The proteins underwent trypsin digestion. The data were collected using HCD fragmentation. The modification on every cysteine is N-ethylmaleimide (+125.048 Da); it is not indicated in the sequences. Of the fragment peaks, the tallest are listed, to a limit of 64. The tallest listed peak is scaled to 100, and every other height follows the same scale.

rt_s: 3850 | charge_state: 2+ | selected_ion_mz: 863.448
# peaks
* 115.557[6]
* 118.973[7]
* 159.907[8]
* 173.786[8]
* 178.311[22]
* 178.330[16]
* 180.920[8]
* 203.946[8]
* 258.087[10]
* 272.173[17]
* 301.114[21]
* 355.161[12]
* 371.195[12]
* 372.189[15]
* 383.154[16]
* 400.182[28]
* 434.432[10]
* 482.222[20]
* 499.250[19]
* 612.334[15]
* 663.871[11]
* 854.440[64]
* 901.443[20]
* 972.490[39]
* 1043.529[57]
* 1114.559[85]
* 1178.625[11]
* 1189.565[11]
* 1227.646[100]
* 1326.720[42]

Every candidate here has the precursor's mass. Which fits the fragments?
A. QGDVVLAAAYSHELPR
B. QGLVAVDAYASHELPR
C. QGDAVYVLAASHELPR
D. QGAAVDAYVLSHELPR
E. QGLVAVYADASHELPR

Answer: A
Matched b and y ions by option: 12 for A, 3 for B, 2 for C, 1 for D and 1 for E.

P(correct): 99%
Fragment assignments: 272.173 y2, 301.114 b3, 371.195 GDVV internal, 372.189 a4, 383.154 b4-17, 400.182 b4, 482.222 b5-17, 499.250 b5, 612.334 b6, 663.871 y12^2, 854.440 precursor-18^2, 901.443 y7, 972.490 y8, 1043.529 y9, 1114.559 y10, 1227.646 y11, 1326.720 y12